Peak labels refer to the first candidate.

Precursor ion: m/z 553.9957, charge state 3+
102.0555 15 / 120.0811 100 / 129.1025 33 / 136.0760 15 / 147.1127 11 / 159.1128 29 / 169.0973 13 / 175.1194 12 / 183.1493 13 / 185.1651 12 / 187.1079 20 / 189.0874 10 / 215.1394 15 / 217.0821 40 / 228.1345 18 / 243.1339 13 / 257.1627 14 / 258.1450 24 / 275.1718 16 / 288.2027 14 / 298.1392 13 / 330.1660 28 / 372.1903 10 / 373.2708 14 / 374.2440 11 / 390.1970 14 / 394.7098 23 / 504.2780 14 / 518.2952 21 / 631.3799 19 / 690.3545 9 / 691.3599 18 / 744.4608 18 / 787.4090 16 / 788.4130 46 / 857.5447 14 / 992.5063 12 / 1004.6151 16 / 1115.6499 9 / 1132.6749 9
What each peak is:
- y1, 147.1127
- y2, 275.1718
- y3, 390.1970
- y4, 518.2952
- y5, 631.3799
- y6, 744.4608
- y7, 857.5447
- y8, 1004.6151
- y9, 1132.6749
- b2, 187.1079
- y1-H2O, 129.1025
- y2-H2O, 257.1627
- y2-NH3, 258.1450
- y3-H2O, 372.1903
- y9-NH3, 1115.6499
- b2-H2O, 169.0973
- b3-H2O, 298.1392
- a2, 159.1128
- int(SE-CO), 189.0874
- int(EL-CO), 215.1394
- int(SE), 217.0821
- int(VQ), 228.1345
- int(EL), 243.1339
- int(SEL), 330.1660
- int(FLL), 374.2440
- immonium E, 102.0555
- immonium F, 120.0811
Ranking: {"VSELVQFLLIKDQK": 0.99}
Error: +2.7 ppm; Bonds covered: 10 of 13; Protein match: Non-structural maintenance of chromosomes element 3 homolog (NSMCE3, Q96MG7); Position in protein: 89-102; Taxon: Homo sapiens; Measured neutral mass: 1658.965 Da; Stretches of unproven order: V1-S2, E3-V5

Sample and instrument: The sample was prepared from Homo sapiens. Conditions of this sample: material: peripheral blood mononuclear cells; treatment: inflammatory stimulation plus dexamethasone; extract: nuclear proteins; method: Q Exactive LC-MS/MS. The sample was digested using trypsin. Fragmentation mode: HCD.